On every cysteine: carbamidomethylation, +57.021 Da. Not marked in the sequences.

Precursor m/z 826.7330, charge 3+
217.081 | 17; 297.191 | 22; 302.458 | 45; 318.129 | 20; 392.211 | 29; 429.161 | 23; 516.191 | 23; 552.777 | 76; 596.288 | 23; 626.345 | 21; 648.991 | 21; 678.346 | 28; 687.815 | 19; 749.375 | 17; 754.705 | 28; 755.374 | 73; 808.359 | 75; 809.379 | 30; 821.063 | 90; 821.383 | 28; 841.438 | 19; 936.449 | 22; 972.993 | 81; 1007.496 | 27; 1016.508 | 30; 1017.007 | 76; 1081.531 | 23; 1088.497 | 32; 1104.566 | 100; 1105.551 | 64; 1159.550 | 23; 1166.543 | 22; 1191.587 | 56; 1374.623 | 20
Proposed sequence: TDTESPTKEVAQSPAKTDAESSAK 0.99
Molecular formula: C101H168N28O44 | Calculated monoisotopic mass: 2477.1769 Da | Share of listed intensity explained: 67% | Backbone bonds with an ion: 13 of 23 | Protein's organism: Nasonia vitripennis | Measured neutral mass: 2477.177 Da | Residues the ladder does not order: T1-D2, P6-V10, T17-E20, S21-A23
What each peak is:
217.081  b2
297.191  internal PAK
318.129  b3
392.211  y4
429.161  b4-H2O
516.191  b5-H2O
552.777  y11++
596.288  y12++
626.345  internal PTKEVA
687.815  b13++
754.705  y22+++
808.359  y8
821.063  prec-NH3+++
936.449  y9
972.993  y19++
1007.496  y10
1016.508  y20++
1088.497  b10
1104.566  y11
1159.550  b11
1166.543  b23++
1191.587  y12
1374.623  b13

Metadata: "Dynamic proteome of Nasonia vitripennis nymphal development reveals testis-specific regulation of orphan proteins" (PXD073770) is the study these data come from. Species sampled: Nasonia vitripennis. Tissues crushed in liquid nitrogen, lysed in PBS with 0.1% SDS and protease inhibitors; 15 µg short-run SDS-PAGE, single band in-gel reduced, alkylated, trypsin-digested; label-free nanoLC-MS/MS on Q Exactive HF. The proteins were cleaved with trypsin. The experiment used Q Exactive HF as its mass spectrometer.